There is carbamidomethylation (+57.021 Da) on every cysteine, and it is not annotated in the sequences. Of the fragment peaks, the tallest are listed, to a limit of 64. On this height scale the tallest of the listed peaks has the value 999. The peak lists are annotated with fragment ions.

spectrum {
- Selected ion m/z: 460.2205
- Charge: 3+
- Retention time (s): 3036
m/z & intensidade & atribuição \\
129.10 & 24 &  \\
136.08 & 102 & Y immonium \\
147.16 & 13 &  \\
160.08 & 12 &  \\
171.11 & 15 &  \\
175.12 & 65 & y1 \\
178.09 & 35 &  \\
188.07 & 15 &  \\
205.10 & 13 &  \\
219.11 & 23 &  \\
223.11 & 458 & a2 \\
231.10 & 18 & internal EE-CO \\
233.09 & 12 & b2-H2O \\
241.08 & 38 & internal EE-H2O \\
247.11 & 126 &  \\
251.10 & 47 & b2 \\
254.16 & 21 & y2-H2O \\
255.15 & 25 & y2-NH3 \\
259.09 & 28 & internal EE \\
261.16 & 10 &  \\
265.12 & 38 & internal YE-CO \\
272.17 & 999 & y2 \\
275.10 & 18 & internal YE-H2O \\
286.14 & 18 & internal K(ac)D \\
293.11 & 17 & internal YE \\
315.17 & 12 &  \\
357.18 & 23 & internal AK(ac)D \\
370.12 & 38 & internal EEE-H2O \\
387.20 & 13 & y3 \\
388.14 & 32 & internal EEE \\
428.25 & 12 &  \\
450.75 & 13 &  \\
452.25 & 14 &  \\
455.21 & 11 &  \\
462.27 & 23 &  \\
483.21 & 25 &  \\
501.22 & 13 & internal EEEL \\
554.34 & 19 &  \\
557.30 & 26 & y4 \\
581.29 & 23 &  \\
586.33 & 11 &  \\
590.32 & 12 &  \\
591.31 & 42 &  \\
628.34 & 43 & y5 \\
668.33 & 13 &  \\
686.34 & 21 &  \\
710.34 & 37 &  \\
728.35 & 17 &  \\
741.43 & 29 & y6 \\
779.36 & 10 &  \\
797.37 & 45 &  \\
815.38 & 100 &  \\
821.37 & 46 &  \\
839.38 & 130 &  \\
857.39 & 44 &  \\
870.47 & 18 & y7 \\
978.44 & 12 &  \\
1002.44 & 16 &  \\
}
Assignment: SYEEELAK(ac)DPR (probable)
Formula: C59H91N15O23 | Precursor error: -1.1 ppm | Source protein: Maltose/maltodextrin-binding periplasmic protein (malE, P0AEX9) | Organism: Escherichia coli | Precursor neutral mass: 1377.640 Da | Order taken from the database: S1-Y2

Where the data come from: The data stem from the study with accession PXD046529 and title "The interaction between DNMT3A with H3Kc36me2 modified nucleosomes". Organism of origin: Homo sapiens. Recorded for this sample: material: recombinant DNMT3A1 (1-427) in complex with H3Kc36me2 nucleosomes; treatment: EDC/sulfo-NHS cross-linking; extract: gel bands above DNMT3A1 1-427, tryptic digest. Protease for the digest: trypsin. Spectra were acquired on Orbitrap Fusion Lumos.